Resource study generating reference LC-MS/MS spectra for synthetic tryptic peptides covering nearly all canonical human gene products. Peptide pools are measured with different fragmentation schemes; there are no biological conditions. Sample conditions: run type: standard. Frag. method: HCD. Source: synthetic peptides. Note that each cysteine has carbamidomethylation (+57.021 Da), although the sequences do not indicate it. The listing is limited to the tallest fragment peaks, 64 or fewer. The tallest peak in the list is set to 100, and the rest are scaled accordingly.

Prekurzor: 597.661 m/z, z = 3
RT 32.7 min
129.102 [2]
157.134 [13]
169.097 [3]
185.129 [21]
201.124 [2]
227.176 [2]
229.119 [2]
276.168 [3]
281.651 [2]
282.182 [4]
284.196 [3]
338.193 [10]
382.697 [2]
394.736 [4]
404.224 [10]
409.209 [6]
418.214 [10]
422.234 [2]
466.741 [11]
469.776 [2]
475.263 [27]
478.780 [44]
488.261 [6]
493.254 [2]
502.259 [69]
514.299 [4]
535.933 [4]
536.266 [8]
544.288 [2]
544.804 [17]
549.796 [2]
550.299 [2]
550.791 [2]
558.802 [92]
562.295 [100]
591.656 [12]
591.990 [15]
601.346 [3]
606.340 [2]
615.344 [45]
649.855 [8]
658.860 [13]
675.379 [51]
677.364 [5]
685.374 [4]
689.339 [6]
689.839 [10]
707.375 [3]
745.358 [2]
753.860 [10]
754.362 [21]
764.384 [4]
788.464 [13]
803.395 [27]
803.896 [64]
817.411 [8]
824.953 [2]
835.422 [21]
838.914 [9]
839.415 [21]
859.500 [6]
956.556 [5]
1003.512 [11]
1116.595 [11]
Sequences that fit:
  AAFHHLSAPALLSAQTR (prob. 99%)
Formula: C80H127N25O22
Monoisotopic mass: 1789.9588 Da
Share of listed intensity explained: 75%
Bond coverage: 10 of 16
Residues the ladder does not order: F3-S7, T16-R17
Assigned peaks: 157.134 internal AL-CO | 169.097 internal AP | 185.129 internal AL | 201.124 internal LS | 227.176 internal LL | 276.168 y2+ | 281.651 y5++ | 282.182 internal PAL | 338.193 y6++ | 382.697 b7++ | 394.736 y7++ | 404.224 y3+ | 409.209 b8-H2O++ | 418.214 b8++ | 466.741 b9++ | 469.776 y9-H2O++ | 475.263 y4+ | 478.780 y9++ | 493.254 b10-H2O++ | 502.259 b10++ | 514.299 y10++ | 544.288 y5-H2O+ | 549.796 b11-H2O++ | 550.299 y15+++ | 558.802 b11++ | 562.295 y5+ | 591.656 precursor-H2O+++ | 591.990 precursor-NH3+++ | 606.340 b12-H2O++ | 615.344 b12++ | 649.855 b13-H2O++ | 658.860 b13++ | 675.379 y6+ | 685.374 b14-H2O++ | 764.384 b7+ | 788.464 y7+ | 817.411 b8-H2O+ | 824.953 y15++ | 835.422 b8+ | 859.500 y8+ | 956.556 y9+ | 1003.512 b10+ | 1116.595 b11+